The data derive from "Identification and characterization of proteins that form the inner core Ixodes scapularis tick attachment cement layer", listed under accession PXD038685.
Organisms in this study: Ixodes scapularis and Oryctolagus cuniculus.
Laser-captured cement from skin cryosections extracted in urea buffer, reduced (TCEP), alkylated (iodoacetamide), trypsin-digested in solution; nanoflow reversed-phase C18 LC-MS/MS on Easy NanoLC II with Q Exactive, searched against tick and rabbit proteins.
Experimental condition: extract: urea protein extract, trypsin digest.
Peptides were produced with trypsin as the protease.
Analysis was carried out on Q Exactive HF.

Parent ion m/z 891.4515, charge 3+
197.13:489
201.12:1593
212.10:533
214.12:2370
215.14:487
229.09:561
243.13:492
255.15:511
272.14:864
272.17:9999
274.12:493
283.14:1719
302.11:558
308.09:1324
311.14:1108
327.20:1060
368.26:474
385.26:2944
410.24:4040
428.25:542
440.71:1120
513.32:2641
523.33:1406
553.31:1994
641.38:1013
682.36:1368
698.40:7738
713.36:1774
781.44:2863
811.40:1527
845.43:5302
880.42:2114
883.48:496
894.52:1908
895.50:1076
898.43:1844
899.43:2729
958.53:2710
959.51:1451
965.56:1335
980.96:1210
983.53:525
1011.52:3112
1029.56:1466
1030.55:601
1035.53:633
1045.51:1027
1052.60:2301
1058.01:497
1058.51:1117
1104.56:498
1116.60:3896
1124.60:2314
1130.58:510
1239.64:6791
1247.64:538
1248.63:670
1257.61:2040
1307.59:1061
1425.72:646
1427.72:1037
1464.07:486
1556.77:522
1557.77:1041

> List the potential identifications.
RDPALEESILDWMSAIM(ox)GQQLPR (confidence 0.99)

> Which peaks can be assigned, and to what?
201.12	SI internal
212.10	b4-17^2
215.14	LE-28 internal
243.13	LE internal
255.15	y2-17
272.14	b2
272.17	y2
274.12	DW-28 internal
302.11	DW internal
385.26	y3
440.71	b8-18^2
513.32	y4
553.31	b5
641.38	y5
682.36	b6
698.40	y6
713.36	b12^2
781.44	y7-64
811.40	b7
845.43	y7
880.42	b8-18
894.52	y8-64
898.43	b8
958.53	y8
965.56	y9-64
983.53	a9
1011.52	b9
1029.56	y9
1116.60	y10
1124.60	b10
1239.64	b11
1247.64	y11
1425.72	b12
1556.77	b13

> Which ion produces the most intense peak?
That's y2 at m/z 272.17, in other words the last 2 residues (PR), charge 1+.

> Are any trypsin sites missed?
1, C-terminal to R1.

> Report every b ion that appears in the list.
b2, b5, b6, b7, b8, b9, b10, b11, b12 and b13.

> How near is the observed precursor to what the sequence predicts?
Referenced to the computed m/z of 891.4439, the error is +8.5 ppm.